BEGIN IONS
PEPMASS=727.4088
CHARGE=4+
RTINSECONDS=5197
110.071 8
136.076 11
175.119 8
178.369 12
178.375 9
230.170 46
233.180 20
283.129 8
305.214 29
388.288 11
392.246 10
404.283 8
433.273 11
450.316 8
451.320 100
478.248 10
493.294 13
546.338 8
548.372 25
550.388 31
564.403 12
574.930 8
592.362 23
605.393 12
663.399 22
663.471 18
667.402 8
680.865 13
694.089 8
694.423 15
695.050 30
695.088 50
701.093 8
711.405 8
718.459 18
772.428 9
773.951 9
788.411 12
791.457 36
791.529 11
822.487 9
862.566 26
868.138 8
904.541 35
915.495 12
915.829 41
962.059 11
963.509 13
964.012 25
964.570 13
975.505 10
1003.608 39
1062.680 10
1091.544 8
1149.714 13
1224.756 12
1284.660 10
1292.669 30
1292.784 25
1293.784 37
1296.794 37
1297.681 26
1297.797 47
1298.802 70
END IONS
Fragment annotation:
* 451.320 = y1 +K[+304.2071]
* 564.403 = y2 +I
* 822.487 = y4 +EE
* 773.951 = y7²⁺ +K[+304.2071]YE
* 680.865 = b6²⁺
* 136.076 = Imm-Y
* 305.214 = cleaved tag
Peptide call: [+304.2071]-YSEK[+304.2071]EDK[+304.2071]YEEEIK[+304.2071] [0.90]
Elemental formula: C106[13C]28H212N20[15N]8O41; Monoisotopic mass: 2905.6067 Da; Error: -0.2 ppm; Matched intensity: 14%; Bond coverage: 4 of 12; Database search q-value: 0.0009; Precursor neutral mass: 2905.606 Da; Stretches of unproven order: Y1-D6, K7-E9
Probably mixed in: [+304.2071]-STVAQLVK[+304.2071] (2+, m/z 727.46): b2 493.294, y2 550.388, b3 592.362, b4 663.399, y3 663.471, b5 791.457, y4 791.529, y5 862.566, b6 904.541, b7 1003.608, y7 1062.680

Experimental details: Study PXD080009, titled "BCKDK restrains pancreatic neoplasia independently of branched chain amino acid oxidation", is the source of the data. The material is from Mus musculus. Digested with trypsin. Instrument = Orbitrap Fusion Lumos; fragmentation = HCD.